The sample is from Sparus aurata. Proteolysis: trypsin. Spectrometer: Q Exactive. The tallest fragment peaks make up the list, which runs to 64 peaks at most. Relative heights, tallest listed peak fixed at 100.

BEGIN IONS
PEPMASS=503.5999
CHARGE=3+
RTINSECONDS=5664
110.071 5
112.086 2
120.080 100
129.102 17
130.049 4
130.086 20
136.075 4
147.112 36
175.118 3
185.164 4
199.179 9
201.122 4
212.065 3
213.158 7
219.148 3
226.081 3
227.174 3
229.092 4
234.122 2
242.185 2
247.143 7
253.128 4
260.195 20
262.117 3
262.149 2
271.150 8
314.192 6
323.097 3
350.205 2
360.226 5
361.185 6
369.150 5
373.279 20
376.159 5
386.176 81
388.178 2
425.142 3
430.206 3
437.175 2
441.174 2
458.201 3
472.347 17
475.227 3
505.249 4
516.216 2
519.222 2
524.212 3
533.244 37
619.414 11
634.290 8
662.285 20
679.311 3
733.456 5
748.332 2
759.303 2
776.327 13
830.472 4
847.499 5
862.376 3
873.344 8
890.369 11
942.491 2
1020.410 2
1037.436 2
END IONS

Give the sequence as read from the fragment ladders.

For the precursor at m/z 503.5999 in charge state 3+, the neutral mass is 1507.778 Da.

The y series goes from the C-terminus, and its starting value is water plus a proton (19.018):
y1 147.112: +128.094 = K
y2 260.195: +113.083 = L/I
y3 373.279: +113.084 = L/I
y4 472.347: +99.068 = V
y5 619.414: +147.067 = F
y6 733.456: +114.042 = N
y7 847.499: +114.043 = N
MH+ - last y ion: 661.29 = residues left unassigned

b series (read from the N-terminus; start 1.007, a proton):
b2 271.150: +270.143 = a gap that fits N + R (order open)
b3 386.176: +115.026 = D
b4 533.244: +147.068 = F
b5 662.285: +129.041 = E
b6 776.327: +114.042 = N
b7 890.369: +114.042 = N
b8 1037.436: +147.067 = F

The steps fix [270.143]DFENNFVLLK, where a mass stands for residues that they leave open. Leu and Ile weigh the same, so both are written L.

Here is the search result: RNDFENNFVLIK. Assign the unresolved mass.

- RN: calculated 270.144, observed 270.143
Its calculated mass is 1507.778 Da, and the precursor gives 1507.778.

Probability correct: 99%
Ion assignments: 147.112 y1; 260.195 y2; 373.279 y3; 472.347 y4; 619.414 y5; 733.456 y6; 847.499 y7; 271.150 b2; 386.176 b3; 533.244 b4; 662.285 b5; 776.327 b6; 890.369 b7; 1037.436 b8; 519.222 b8(2+); 129.102 y1-H2O; 130.086 y1-NH3; 242.185 y2-H2O; 830.472 y7-NH3; 369.150 b3-NH3; 516.216 b4-NH3; 759.303 b6-NH3; 873.344 b7-NH3; 437.175 b7-NH3(2+); 1020.410 b8-NH3; 505.249 a4; 634.290 a5; 748.332 a6; 862.376 a7; 185.164 int. VL-CO; 199.179 int. LI-CO; 213.158 int. VL; 219.148 int. FV-CO; 227.174 int. LI; 229.092 int. NN; 234.122 int. NF-CO; 247.143 int. FV; 262.117 int. NF; 360.226 int. FVL; 361.185 int. NFV; 376.159 int. NNF; 475.227 int. NNFV; 112.086 imm R-NH3; 120.080 imm F